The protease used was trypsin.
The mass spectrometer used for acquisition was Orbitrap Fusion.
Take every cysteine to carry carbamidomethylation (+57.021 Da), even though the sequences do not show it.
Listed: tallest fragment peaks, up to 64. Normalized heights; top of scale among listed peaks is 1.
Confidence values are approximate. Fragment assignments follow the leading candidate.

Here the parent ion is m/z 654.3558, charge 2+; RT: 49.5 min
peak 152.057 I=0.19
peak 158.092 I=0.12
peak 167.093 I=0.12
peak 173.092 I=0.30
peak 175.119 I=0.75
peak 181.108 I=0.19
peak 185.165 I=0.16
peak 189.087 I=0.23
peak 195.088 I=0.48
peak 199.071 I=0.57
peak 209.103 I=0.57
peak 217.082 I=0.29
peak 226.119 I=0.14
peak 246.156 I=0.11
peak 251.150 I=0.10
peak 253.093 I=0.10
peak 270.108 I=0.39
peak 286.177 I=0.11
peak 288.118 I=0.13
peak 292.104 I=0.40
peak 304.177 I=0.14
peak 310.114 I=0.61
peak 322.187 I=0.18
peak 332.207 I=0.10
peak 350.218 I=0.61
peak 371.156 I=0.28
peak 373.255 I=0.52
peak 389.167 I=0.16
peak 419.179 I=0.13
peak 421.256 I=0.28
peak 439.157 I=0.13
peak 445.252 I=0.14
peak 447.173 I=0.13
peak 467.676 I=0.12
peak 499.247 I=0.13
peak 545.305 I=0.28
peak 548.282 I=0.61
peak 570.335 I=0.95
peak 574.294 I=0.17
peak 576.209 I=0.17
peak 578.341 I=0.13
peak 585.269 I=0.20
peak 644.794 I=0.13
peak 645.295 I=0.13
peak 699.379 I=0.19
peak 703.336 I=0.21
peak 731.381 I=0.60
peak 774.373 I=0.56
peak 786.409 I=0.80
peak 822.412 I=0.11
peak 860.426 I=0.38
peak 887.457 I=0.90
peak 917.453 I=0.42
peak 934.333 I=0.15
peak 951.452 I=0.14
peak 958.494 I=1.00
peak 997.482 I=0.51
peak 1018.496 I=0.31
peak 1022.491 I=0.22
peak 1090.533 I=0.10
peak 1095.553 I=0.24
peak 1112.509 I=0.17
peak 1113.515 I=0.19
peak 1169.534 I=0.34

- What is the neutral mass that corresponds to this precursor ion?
  1306.697 Da, the result of (m/z minus 1.00728) times 2.

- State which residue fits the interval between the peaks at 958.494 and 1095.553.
  A residue mass of 137.059, that of histidine (H), matches the observed gap of 137.059.

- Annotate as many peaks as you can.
  158.092 (y(1)-NH3); 175.119 (y(1)); 185.165 (a(2)); 322.187 (internal IHA); 332.207 (b(3)-H2O); 350.218 (b(3)); 421.256 (b(4)); 445.252 (y(4)); 548.282 (y(10)^2+); 574.294 (y(5)); 703.336 (y(6)); 774.373 (y(7)); 887.457 (y(8)); 958.494 (y(9)); 1095.553 (y(10))

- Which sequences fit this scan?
  VIHALAEEAAQR
Assignment confidence: 0.99
Likely also present: HGDHEWGDVVR, 2+, precursor 653.80. Ions: 195.088 (b(2)); 310.114 (b(3)); 373.255 (y(3)); 447.173 (b(4)); 545.305 (y(5)); 731.381 (y(6)); 860.426 (y(7)); 997.482 (y(8)); 1112.509 (y(9)); 1169.534 (y(10))